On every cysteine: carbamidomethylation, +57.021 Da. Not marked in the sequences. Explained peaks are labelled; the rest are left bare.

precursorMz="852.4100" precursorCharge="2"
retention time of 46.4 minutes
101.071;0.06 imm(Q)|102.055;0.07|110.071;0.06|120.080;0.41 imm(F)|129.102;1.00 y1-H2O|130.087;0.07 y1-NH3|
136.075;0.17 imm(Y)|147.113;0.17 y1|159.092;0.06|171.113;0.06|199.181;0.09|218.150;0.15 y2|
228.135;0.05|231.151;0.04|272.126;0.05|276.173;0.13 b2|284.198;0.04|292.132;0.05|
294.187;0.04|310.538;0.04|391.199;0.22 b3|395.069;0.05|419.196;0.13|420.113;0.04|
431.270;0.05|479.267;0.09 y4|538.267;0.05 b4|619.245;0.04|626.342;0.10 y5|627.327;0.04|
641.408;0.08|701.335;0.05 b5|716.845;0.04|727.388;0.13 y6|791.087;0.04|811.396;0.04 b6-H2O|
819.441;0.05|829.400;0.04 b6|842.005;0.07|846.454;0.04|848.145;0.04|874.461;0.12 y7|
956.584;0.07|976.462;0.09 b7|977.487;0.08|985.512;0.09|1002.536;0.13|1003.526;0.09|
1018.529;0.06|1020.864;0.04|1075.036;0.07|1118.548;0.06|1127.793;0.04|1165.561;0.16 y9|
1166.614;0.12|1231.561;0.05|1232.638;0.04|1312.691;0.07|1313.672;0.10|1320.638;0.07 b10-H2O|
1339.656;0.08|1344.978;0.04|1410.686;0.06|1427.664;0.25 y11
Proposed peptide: FKDFYQFTFNFAK selected as M+1
Probability: 90%
Matched intensity: 58%
Bonds covered: 10 of 12
Taxon: Homo sapiens
Precursor neutral mass: 1702.805 Da (M+1 peak)

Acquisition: The sample material stems from Homo sapiens. Enzyme: trypsin. Note that fragmentation was by HCD.